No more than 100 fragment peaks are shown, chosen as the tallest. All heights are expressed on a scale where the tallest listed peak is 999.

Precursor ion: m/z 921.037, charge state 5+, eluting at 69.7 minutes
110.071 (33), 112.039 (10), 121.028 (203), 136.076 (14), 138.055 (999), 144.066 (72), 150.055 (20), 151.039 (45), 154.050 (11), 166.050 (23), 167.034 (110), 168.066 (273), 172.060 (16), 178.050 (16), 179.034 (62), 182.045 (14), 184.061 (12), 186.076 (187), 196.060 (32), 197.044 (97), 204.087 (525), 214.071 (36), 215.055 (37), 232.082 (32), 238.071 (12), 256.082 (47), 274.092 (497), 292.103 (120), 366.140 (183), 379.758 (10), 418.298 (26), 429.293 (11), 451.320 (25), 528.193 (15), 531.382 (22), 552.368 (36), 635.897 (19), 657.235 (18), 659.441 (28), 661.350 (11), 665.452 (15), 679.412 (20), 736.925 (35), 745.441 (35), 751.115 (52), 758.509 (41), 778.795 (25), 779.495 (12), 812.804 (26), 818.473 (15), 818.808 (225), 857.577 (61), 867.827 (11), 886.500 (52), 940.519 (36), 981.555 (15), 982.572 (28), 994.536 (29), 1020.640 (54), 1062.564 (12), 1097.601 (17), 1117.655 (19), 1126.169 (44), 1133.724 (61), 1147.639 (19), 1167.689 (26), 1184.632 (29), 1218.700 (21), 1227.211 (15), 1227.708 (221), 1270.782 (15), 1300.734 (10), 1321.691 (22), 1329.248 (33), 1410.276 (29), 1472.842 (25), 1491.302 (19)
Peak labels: -
Sequence: not identified

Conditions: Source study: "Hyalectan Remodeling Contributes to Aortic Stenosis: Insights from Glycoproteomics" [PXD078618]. The biological source of the sample is Homo sapiens. Experimental condition: material: aortic valve leaflet; extract: guanidine HCl extract, glycopeptide enriched (HILIC-Z); multiplexed groups: control valve, noncalcified and calcified regions of diseased valve, pooled reference. Digestion was done with trypsin. Fragmentation by HCD; spectra measured on Orbitrap Ascend.